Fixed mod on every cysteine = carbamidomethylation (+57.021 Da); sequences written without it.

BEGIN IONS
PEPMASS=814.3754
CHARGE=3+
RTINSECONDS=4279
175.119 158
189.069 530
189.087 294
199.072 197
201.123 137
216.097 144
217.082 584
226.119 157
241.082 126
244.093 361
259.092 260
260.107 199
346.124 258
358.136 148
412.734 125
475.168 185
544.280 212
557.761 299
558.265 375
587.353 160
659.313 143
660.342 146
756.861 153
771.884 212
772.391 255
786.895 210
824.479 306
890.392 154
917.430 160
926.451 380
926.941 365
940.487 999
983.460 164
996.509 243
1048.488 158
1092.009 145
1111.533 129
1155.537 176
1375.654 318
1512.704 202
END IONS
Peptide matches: {"MGASENPELHTYDGDYRGTISK": "90%"}
Modifications: none
Theoretical neutral mass: 2440.0965 Da
Precursor mass error: +3.2 ppm
Matched intensity: 29%
Backbone bonds with an ion: 10 of 21
Source protein: Probable NADH dehydrogenase [ubiquinone] 1 beta subcomplex subunit 2, mitochondrial (ndub-2, Q20412)
Protein's organism: Caenorhabditis elegans
Measured neutral mass: 2440.104 Da
Peak assignments: 189.07 = b_2, 216.10 = int(GAS), 260.11 = b_3, 412.73 = y_7^2, 756.86 = y_13^2, 917.43 = y_16-18^2, 926.45 = y_16^2, 983.46 = y_17^2, 996.51 = y_9, 1111.53 = y_10, 1155.54 = y_21^2, 1375.65 = y_12, 1512.70 = y_13

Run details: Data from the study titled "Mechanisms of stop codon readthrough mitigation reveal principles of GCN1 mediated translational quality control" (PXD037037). Species listed for the study: Caenorhabditis elegans and Homo sapiens. Enzyme: trypsin. Instrument and fragmentation method: Q Exactive HF, HCD.